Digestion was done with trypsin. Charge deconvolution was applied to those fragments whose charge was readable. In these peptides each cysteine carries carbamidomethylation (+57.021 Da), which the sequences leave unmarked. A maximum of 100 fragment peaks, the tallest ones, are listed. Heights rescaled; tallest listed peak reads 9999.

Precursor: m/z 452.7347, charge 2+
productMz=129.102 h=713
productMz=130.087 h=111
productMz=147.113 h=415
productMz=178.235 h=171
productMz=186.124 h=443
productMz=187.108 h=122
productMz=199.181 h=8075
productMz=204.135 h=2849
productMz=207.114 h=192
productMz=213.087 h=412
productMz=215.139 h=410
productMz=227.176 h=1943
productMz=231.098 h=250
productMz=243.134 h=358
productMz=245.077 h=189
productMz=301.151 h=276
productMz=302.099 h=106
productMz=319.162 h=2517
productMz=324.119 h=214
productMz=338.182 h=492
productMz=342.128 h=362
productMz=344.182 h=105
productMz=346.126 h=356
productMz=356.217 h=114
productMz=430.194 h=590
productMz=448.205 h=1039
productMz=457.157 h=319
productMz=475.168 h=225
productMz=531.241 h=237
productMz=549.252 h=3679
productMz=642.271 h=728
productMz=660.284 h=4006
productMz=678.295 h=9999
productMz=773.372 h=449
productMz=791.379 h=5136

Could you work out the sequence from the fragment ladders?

The 2+ precursor ion, m/z 452.7347, has neutral mass 903.455 Da.

y series, C-terminal end first, starting from the mass of water plus a proton (19.018):
y1 147.113: +128.095 = K
y2 204.135: +57.022 = G
y3 319.162: +115.027 = D
y4 448.205: +129.043 = E
y5 549.252: +101.047 = T
y6 678.295: +129.043 = E
y7 791.379: +113.084 = L/I
The last y ion falls 113.08 short of MH+, which corresponds to L/I

b-ion ladder, read starting at the N-terminus, from a single proton (1.007):
b2 227.176: +226.169 = perhaps L/I + L/I
b3 356.217: +129.041 = E

For the matched peptide, LLETEDGK, the calculated mass is 903.455 Da. Caveat: nothing in these steps tells L from I.

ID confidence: 0.99
Ion assignments:
678.295,y6
199.181,a2
791.379,y7
660.284,y6-18
549.252,y5
204.135,y2
319.162,y3
227.176,b2
448.205,y4
129.102,y1-18
430.194,y4-18
773.372,y7-18
186.124,y2-18
147.113,y1
213.087,int. ET-18
215.139,int. LE-28
243.134,int. LE
346.126,int. TED
301.151,y3-18
231.098,int. ET
531.241,y5-18
475.168,int. ETED
245.077,int. ED
187.108,y2-17
356.217,b3
130.087,y1-17
302.099,int. EDG
344.182,int. LET